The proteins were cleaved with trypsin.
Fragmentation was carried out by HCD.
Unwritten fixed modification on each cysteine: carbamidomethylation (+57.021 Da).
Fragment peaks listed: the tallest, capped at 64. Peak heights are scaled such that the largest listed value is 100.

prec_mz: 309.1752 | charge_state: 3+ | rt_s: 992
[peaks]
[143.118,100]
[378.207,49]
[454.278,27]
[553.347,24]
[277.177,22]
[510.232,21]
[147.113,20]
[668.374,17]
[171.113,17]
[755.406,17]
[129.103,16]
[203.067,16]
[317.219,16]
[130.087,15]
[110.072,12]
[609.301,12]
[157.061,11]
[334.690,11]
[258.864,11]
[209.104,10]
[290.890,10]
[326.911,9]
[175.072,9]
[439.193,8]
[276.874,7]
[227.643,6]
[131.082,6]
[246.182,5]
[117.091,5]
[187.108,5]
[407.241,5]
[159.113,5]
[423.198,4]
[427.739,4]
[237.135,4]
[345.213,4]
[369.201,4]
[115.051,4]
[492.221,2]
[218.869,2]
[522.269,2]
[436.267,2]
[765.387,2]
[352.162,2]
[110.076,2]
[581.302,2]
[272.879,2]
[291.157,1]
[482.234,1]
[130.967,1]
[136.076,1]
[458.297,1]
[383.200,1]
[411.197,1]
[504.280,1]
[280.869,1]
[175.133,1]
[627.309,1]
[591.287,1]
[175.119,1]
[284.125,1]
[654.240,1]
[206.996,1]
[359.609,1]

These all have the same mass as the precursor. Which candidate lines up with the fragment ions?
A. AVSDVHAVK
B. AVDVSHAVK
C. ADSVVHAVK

Pick A, AVSDVHAVK. b and y ions that find a matching peak: 15 for A, 11 for B and 10 for C.

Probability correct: 99%
Annotation:
ion	m/z
imm. H	110.072
y(1)-H2O	129.103
y(1)-NH3	130.087
a(2)	143.118
y(1)	147.113
y(3)++	159.113
b(2)	171.113
internal-SD-CO	175.072
internal-VS	187.108
internal-SD	203.067
internal-HA	209.104
y(4)++	227.643
internal-VH	237.135
y(2)	246.182
y(5)++	277.177
y(3)	317.219
y(6)++	334.690
internal-DVH	352.162
y(7)-H2O++	369.201
y(7)++	378.207
internal-VHAV	407.241
internal-DVHA	423.198
y(8)++	427.739
y(4)-H2O	436.267
internal-SDVH	439.193
y(4)	454.278
y(5)	553.347
a(6)	581.302
b(6)-H2O	591.287
b(6)	609.301
y(6)	668.374
y(7)	755.406